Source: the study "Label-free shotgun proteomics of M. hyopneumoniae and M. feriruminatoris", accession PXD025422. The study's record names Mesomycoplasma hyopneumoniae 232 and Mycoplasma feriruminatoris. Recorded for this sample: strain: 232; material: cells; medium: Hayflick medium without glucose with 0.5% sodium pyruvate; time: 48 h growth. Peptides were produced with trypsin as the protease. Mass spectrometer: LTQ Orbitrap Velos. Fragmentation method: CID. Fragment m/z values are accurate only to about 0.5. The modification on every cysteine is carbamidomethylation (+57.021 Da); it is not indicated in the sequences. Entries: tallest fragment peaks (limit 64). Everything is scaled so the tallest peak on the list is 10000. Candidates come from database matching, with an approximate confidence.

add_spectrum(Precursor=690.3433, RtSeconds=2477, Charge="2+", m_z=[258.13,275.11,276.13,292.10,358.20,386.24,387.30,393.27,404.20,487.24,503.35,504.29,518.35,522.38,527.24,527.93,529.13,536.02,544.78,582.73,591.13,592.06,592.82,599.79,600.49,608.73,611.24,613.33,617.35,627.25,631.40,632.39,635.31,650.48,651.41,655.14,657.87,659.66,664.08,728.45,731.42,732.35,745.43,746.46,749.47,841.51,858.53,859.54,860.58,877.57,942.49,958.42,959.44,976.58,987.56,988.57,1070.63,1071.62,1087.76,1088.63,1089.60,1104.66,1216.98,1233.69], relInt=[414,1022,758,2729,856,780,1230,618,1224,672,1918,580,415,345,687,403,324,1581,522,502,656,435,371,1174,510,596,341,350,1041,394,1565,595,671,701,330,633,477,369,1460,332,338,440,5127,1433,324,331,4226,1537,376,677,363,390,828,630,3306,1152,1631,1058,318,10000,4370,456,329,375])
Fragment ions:
1088.63  y9+
745.43  y6+
1089.60  y9+ iso1
858.53  y7+
987.56  y8+
292.10  b2+
503.35  y4+
1070.63  y9-H2O+
536.02  y9-H2O++
631.40  y5+
859.54  y7+ iso1
746.46  y6+ iso1
387.30  y3-NH3+
404.20  y3+
988.57  y8+ iso1
617.35  b5-H2O+
275.11  b2-NH3+
959.44  b8-NH3+
386.24  y3-H2O+
877.57  b7+
635.31  b5+
976.58  b8+
393.27  b3+
632.39  y5+ iso1
1104.66  b9+
732.35  b6-NH3+
258.13  y2-H2O+
958.42  b8-H2O+
1233.69  b10+
613.33  y5-H2O+
522.38  b4+
731.42  b6-H2O+
728.45  y6-NH3+
841.51  y7-NH3+
749.47  b6+
Likeliest peptide: YQTELNQVQEK
Match probability: 0.99
Mods: none; Molecular formula: C59H94N16O22; Monoisotopic mass: 1378.6729 Da; Explained intensity: 76%; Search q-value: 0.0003; Protein: Chromosome partition protein Smc (p115, Q5ZZM9); Location: 236-246; Protein's organism: Mesomycoplasma hyopneumoniae; Stretches of unproven order: Y1-Q2